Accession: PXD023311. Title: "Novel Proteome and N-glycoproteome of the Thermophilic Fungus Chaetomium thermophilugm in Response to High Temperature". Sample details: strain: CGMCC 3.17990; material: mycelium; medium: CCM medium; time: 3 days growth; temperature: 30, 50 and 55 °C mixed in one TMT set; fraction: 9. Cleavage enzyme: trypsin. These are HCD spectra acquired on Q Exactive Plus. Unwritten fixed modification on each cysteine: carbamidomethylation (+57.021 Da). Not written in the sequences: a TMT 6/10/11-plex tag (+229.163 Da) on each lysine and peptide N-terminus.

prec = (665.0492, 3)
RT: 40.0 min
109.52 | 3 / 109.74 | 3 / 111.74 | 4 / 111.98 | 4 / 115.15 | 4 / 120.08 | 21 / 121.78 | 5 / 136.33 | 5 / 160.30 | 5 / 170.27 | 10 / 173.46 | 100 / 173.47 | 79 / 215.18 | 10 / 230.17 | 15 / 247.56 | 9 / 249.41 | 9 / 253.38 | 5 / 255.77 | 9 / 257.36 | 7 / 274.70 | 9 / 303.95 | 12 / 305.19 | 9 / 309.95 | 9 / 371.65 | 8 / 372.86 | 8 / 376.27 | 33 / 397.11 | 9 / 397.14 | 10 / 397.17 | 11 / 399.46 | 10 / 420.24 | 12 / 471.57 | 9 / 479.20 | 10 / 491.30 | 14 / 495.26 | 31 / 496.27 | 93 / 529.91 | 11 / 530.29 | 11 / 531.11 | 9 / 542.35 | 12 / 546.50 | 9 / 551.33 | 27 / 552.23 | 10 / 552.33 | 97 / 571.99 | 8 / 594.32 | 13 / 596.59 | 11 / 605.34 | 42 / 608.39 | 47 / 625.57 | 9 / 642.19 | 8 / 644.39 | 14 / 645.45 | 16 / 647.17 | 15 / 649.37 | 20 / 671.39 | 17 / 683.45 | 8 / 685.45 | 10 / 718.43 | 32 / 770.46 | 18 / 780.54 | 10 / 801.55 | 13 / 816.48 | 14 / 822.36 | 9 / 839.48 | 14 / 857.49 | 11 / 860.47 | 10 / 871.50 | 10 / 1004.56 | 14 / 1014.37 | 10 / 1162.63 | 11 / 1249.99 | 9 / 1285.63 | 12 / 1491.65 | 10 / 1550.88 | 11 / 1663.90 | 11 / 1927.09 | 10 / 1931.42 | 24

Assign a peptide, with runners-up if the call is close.
AQLEVSFTGILNDK
Confidence in the match: near certain, 99%

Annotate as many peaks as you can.
y3 605.34
y1 376.27
y4 718.43
immonium F 120.08
b5 770.46
b4 671.39
cleaved tag 230.17
b7 1004.56
b6-H2O 839.48
y2 491.30
b3 542.35
b6 857.49
b9 1162.63
y6-NH3 871.50

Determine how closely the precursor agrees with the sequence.
Expected m/z 665.0505; deviation -2.0 ppm.

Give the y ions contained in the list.
y1, y2, y3 and y4.